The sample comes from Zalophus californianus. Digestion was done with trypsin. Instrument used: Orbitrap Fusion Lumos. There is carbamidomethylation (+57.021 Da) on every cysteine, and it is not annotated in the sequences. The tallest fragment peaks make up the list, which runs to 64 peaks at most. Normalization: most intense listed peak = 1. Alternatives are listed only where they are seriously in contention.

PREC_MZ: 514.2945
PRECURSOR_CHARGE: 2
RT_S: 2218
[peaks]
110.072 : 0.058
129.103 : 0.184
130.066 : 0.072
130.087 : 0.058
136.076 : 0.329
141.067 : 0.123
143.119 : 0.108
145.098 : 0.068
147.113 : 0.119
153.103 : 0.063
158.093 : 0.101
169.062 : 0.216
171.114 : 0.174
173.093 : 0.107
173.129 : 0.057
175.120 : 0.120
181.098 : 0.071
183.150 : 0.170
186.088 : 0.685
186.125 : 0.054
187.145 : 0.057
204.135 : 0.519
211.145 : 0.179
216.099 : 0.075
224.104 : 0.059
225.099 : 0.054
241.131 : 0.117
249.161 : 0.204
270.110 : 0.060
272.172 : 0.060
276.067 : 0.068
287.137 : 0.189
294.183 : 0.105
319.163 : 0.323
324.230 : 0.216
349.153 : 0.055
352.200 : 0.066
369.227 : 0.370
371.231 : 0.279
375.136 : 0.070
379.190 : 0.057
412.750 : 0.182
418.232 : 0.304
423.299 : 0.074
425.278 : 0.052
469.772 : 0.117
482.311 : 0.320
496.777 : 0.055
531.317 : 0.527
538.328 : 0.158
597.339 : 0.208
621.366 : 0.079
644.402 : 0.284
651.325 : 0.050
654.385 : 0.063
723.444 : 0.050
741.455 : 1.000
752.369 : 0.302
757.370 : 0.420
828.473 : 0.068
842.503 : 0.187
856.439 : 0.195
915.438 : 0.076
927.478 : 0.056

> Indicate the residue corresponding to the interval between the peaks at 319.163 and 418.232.
A gap of 99.069 fits valine (V), residue mass 99.068.

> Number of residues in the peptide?
Number of residues: 10.

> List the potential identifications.
ANTPILVDGK, very strong, 99%

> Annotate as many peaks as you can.
y7 (741.455), b2 (186.088), y5 (531.317), y2 (204.135), y3 (319.163), y4 (418.232), y6 (644.402), y7++ (371.231), internal-PIL (324.230), b2-NH3 (169.062), b3 (287.137), y8 (842.503), y1-H2O (129.103), y8-H2O++ (412.750), internal-PI (211.145), internal-PI-CO (183.150), internal-PILVD (538.328), y1 (147.113), y9-H2O++ (469.772), a2 (158.093), internal-NT (216.099), internal-PILV (423.299), b3-NH3 (270.110), y1-NH3 (130.087), y2-H2O (186.125), internal-TPIL (425.278), y7-H2O (723.444)

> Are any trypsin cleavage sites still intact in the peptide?
It has none.

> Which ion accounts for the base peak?
m/z 741.455 is due to y7, that is, the last 7 residues (PILVDGK), charge 1+.

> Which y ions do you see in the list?
y1, y2, y3, y4, y5, y6, y7 and y8.